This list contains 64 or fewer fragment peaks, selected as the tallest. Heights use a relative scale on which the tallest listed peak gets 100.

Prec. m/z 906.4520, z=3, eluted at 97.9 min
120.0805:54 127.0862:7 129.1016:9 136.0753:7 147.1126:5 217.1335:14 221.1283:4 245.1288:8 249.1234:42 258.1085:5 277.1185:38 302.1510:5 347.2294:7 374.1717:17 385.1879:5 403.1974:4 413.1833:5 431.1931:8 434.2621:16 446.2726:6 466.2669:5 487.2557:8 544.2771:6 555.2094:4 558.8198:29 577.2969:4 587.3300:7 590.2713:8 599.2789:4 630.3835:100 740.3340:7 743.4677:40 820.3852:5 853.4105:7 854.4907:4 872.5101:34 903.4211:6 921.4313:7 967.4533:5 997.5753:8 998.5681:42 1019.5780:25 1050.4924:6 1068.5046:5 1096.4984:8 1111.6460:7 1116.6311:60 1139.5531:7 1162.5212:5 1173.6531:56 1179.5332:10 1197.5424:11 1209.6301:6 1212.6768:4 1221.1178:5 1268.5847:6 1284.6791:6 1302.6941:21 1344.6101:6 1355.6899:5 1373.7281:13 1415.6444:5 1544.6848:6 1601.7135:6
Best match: FEYDGKLNETFAEGPFELPVSSIK (prob. 99%)
Formula: C126H185N27O40 | Share of listed intensity explained: 81% | Cleavages seen: 17 of 23 | Precursor neutral mass: 2716.334 Da
Fragment assignments:
m/z 120.0805: imm. F
m/z 129.1016: y1-H2O
m/z 136.0753: imm. Y
m/z 147.1126: y1
m/z 217.1335: PF-CO internal
m/z 245.1288: PF internal
m/z 249.1234: a2
m/z 258.1085: AEG internal
m/z 277.1185: b2
m/z 302.1510: GPF internal
m/z 347.2294: y3
m/z 374.1717: PFE internal
m/z 431.1931: EGPF internal
m/z 434.2621: y4
m/z 487.2557: PFEL internal
m/z 555.2094: b4
m/z 558.8198: y10²⁺
m/z 587.3300: y11²⁺
m/z 590.2713: b10-H2O²⁺
m/z 599.2789: b10²⁺
m/z 630.3835: y6
m/z 743.4677: y7
m/z 853.4105: b7
m/z 872.5101: y8
m/z 967.4533: b8
m/z 1019.5780: y9
m/z 1068.5046: a9
m/z 1096.4984: b9
m/z 1116.6311: y10
m/z 1173.6531: y11
m/z 1179.5332: b10-H2O
m/z 1197.5424: b10
m/z 1221.1178: y22²⁺
m/z 1284.6791: y12-H2O
m/z 1302.6941: y12
m/z 1344.6101: b11
m/z 1373.7281: y13
m/z 1415.6444: b12
m/z 1544.6848: b13
m/z 1601.7135: b14

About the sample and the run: The origin of the sample is Lathyrus oleraceus. The sample: material: chloroplast membrane fraction; extract: sucrose gradient membrane fraction, in-gel tryptic digest. Cleaved with trypsin. The measurements were made on Orbitrap Eclipse.